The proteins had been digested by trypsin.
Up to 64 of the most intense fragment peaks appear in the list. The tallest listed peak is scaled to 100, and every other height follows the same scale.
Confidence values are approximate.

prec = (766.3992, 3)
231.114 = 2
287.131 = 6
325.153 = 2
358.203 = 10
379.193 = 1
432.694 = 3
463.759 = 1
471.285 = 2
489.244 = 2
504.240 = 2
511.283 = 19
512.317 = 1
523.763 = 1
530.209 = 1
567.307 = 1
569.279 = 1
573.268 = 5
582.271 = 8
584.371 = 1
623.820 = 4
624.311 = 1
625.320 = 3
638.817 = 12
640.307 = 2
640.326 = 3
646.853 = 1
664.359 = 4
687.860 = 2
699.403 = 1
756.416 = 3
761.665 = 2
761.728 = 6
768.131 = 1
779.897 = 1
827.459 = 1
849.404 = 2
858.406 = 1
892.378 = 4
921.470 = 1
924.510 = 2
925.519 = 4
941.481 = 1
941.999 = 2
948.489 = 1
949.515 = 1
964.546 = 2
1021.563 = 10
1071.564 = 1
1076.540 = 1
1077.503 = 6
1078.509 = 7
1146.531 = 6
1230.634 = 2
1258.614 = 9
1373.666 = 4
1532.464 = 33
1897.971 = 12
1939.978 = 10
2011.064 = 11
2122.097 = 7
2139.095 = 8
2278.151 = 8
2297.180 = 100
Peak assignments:
y3 +PNK: 358.203
y4 +L: 471.285
y5 +I: 584.371
y6 +D: 699.403
y7 +G: 756.416
y8 +A: 827.459
y9 +P: 924.510
y10 +P: 1021.563
y10^2+: 511.283
y13^2+ +ASL: 646.853
y19: 1897.971
y19^2+: 949.515
y20 +L: 2011.064
y21 +Q: 2139.095
b3 +SAQ: 287.131
b11: 1076.540
b14 +SLP: 1373.666
b20: 1939.978
y21-17: 2122.097
b12-17: 1146.531
b13-18: 1258.614
p: 2297.180
int(PAGDIL): 567.307
Peptide call: SAQLGDAVQLASLPPAGDILPNK with a sodium ion in place of a proton (+21.982 Da) (unlocalised)
Estimated confidence: fairly high, 90%
Close rivals: none close
Protein: Chymotrypsin-like elastase family member 3A (CELA3A, P09093)
Protein positions: 132-154
Species: Homo sapiens